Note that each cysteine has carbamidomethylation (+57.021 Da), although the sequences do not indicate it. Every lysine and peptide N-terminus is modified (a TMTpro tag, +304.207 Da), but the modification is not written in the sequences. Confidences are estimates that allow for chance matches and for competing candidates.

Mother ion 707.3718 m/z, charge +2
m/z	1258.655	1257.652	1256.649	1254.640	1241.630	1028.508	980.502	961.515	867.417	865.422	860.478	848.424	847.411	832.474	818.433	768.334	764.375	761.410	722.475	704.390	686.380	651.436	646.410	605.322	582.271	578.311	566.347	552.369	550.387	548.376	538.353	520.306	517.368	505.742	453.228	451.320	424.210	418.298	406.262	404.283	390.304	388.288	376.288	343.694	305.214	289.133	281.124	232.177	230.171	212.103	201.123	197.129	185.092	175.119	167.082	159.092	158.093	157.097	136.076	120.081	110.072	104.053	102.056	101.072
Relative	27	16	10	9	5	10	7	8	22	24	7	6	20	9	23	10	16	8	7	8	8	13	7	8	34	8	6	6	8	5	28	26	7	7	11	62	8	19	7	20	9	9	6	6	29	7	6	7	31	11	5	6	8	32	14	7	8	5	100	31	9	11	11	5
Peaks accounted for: [(175.119, "y1 +R"), (453.228, "y3 +FM"), (582.271, "y4 +E"), (768.334, "y6 +AD"), (418.298, "b1 +I"), (517.368, "b2 +V"), (646.410, "b3 +E"), (832.474, "b5 +AD"), (961.515, "b6 +E"), (158.093, "y1-NH3"), (289.133, "y2-NH3"), (390.304, "a1"), (102.056, "imm E"), (104.053, "imm M"), (120.081, "imm F"), (305.214, "tag ion")]
Putative peptide: IVEADEFMR (99%)
Monoisotopic mass: 1412.7294 Da
Probable second peptide in the scan: SADGETYVTGLAISK [z=3] - y1 451.320, y2 538.353, b3 578.311, y3 651.436, y4 722.475, b5 764.375, b6 865.422

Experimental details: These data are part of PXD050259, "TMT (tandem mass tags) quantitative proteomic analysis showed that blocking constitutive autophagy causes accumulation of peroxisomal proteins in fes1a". The biological material was derived from Arabidopsis thaliana. Conditions of this sample: material: seedlings; medium: MS solid medium. The protease used was trypsin. Fragmentation: HCD; instrument: Q Exactive HF.